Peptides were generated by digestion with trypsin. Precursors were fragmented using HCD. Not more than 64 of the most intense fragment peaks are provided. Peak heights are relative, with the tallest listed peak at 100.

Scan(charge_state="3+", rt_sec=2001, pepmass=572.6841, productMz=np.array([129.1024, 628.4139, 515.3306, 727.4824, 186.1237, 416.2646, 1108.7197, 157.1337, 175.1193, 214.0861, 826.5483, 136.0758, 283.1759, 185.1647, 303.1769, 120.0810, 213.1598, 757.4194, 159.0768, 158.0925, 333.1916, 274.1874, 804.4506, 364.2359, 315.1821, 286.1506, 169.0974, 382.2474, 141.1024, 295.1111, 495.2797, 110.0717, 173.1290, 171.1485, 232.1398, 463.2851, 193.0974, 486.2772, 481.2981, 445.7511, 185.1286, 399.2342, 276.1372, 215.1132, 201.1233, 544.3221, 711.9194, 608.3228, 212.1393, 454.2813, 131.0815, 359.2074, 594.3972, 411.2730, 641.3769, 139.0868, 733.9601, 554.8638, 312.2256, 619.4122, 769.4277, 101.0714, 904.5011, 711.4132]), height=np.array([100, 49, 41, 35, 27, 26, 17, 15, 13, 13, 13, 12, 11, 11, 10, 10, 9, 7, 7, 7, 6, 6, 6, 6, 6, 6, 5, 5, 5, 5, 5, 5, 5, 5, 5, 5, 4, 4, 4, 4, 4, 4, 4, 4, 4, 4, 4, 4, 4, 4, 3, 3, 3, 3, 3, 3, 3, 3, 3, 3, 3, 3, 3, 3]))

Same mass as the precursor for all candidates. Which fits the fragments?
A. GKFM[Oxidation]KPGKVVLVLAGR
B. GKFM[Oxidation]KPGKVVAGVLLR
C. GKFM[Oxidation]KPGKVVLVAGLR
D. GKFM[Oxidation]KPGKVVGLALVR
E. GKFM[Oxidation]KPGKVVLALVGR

Option A. Counting the matched b and y ions gives 15 for A, 11 for B, 13 for C, 12 for D and 13 for E.

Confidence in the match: high
Labelled peaks: 120.0810: Imm-F; 157.1337: int. LA-CO; 158.0925: y1-NH3; 169.0974: b2-NH3; 175.1193: y1; 185.1286: int. LA; 185.1647: int. VL-CO; 186.1237: b2; 213.1598: int. VL; 215.1132: y2-NH3; 232.1398: y2; 276.1372: int. M[Oxidation]K; 283.1759: int. KPG; 286.1506: y3-NH3; 295.1111: int. FM[Oxidation]; 303.1769: y3; 312.2256: int. VVL; 315.1821: b3-H2O; 333.1916: b3; 382.2474: int. PGKV; 399.2342: y4-NH3; 411.2730: int. KPGK; 416.2646: y4; 445.7511: b8++; 486.2772: b9-H2O++; 495.2797: b9++; 515.3306: y5; 544.3221: b5-CH4SO; 554.8638: y11++; 594.3972: int. PGKVVL; 608.3228: b5; 628.4139: y6; 641.3769: b6-CH4SO; 727.4824: y7; 826.5483: y8; 1108.7197: y11